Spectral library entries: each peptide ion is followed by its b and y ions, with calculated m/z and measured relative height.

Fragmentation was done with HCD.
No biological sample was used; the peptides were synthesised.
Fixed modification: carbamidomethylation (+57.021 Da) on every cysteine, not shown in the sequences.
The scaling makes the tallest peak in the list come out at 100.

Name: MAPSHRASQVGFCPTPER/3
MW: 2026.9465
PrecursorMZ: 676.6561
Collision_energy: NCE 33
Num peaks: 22
175.119 25 y1
203.085 11 b2
300.161 4 y5++
380.176 10 y6++
401.214 17 y3
419.703 4 b8++
483.732 7 b9++
561.777 11 b11++
599.315 78 y5
635.311 7 b12++
752.870 8 y13++
759.345 31 y6
821.399 4 y14++
864.915 18 y15++
906.414 18 y7
913.442 100 y16++
948.960 14 y17++
963.435 28 y8
966.457 4 b9
1062.504 8 y9
1065.526 4 b10
1122.547 4 b11

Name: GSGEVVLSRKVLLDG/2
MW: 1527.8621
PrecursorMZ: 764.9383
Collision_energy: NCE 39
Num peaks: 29
145.061 26 b2
191.066 18 y2
202.082 16 b3
304.150 13 y3
331.125 100 b4
430.193 36 b5
500.811 4 y9++
516.303 2 y5
529.262 7 b6
550.345 5 y10++
556.825 20 b11++
599.880 6 y11++
613.367 8 b12++
642.346 3 b7
644.398 5 y6
669.909 2 b13++
692.912 3 y13++
727.422 3 b14++
800.499 7 y7
885.479 7 b9
887.531 40 y8
1000.615 76 y9
1013.574 29 b10
1099.683 84 y10
1112.642 12 b11
1198.752 35 y11
1225.726 5 b12
1327.794 3 y12
1384.816 3 y13

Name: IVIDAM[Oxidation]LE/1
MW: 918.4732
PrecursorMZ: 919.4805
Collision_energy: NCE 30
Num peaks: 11
148.060 6 y1
213.160 100 b2
326.244 12 b3
408.180 88 y3
441.271 49 b4
479.217 24 y4
512.308 76 b5
594.244 12 y5
659.343 96 b6
707.328 22 y6
772.427 10 b7

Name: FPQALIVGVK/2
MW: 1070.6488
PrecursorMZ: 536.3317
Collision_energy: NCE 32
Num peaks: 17
147.113 9 y1
245.128 7 b2
246.181 2 y2
303.203 9 y3
373.187 3 b3
402.271 10 y4
414.271 1 y8++
444.224 2 b4
462.797 100 y9++
515.355 5 y5
557.308 2 b5
628.439 11 y6
670.392 2 b6
699.476 33 y7
826.482 2 b8
827.535 28 y8
924.588 8 y9

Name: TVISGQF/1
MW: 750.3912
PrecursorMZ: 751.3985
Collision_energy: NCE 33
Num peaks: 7
201.123 100 b2
294.145 14 y2
314.207 20 b3
351.166 5 y3
401.239 10 b4
438.198 14 y4
551.282 7 y5

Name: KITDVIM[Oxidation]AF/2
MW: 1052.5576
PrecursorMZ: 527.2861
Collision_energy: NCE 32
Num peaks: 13
166.086 89 y1
237.123 55 y2
242.186 4 b2
335.710 13 b6++
343.234 6 b3
384.159 24 y3
409.228 29 b7++
458.261 13 b4
497.243 5 y4
557.329 61 b5
670.413 100 b6
817.449 34 b7
888.486 22 b8

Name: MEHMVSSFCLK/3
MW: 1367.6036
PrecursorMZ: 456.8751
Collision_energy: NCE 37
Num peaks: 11
147.113 16 y1
260.197 21 y2
398.149 100 b3
420.228 38 y3
529.190 16 b4
567.296 20 y4
628.258 6 b5
654.328 17 y5
741.360 21 y6
840.428 5 y7
971.469 5 y8

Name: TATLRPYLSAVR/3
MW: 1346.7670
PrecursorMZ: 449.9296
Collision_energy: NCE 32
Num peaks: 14
173.092 13 b2
175.119 11 y1
274.187 1 y2
345.224 3 y3
403.232 1 y7++
432.257 15 y4
481.283 5 y8++
537.825 14 y9++
545.341 4 y5
588.348 100 y10++
623.867 28 y11++
708.404 1 y6
803.441 2 b7
805.457 20 y7